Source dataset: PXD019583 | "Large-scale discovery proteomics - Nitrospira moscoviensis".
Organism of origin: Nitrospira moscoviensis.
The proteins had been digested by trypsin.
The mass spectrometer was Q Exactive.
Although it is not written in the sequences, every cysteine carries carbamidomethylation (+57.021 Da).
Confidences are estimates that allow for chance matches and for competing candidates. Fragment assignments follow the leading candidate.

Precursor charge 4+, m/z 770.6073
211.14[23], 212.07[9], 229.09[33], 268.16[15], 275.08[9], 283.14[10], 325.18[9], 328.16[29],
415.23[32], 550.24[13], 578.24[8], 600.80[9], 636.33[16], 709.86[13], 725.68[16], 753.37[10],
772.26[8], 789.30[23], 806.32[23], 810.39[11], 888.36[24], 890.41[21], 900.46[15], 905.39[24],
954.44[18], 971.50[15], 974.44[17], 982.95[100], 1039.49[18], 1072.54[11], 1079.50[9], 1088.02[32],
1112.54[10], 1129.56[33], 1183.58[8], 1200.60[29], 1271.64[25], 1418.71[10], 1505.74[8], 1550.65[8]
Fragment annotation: y4 = 415.23 | y8 = 900.46 | y9 = 971.50 | y10 = 1072.54 | y11 = 1129.56 | y12 = 1200.60 | y12^2 = 600.80 | y13 = 1271.64 | y13^2 = 636.33 | y14 = 1418.71 | y14^2 = 709.86 | y15 = 1505.74 | y15^2 = 753.37 | y16^2 = 810.39 | y17^2 = 890.41 | y19^2 = 954.44 | y20^2 = 982.95 | y21^2 = 1039.49 | y22^2 = 1088.02 | y22^3 = 725.68 | b2 = 229.09 | b3 = 328.16 | b8 = 806.32 | b9 = 905.39 | y11-NH3 = 1112.54 | y12-NH3 = 1183.58 | y20-NH3^2 = 974.44 | y22-NH3^2 = 1079.50 | b2-NH3 = 212.07 | b8-NH3 = 789.30 | b9-NH3 = 888.36 | internal-PI = 211.14 | internal-PIG = 268.16 | internal-CN = 275.08 | internal-PIGG = 325.18
Proposed sequence: NNVCFGGGVPIGGACNSFAAGTATNRNPGNK (almost certain)
Precursor mass error: -4.8 ppm
Explained intensity: 94%
Protein: Alginate export domain-containing protein (NITMOv2_4425, A0A0K2GIM6)
Species: Nitrospira moscoviensis
Neutral mass: 3078.400 Da
Order not fixed by the main ion series: C4-G8, G13-A14, T24-N27, P28-K31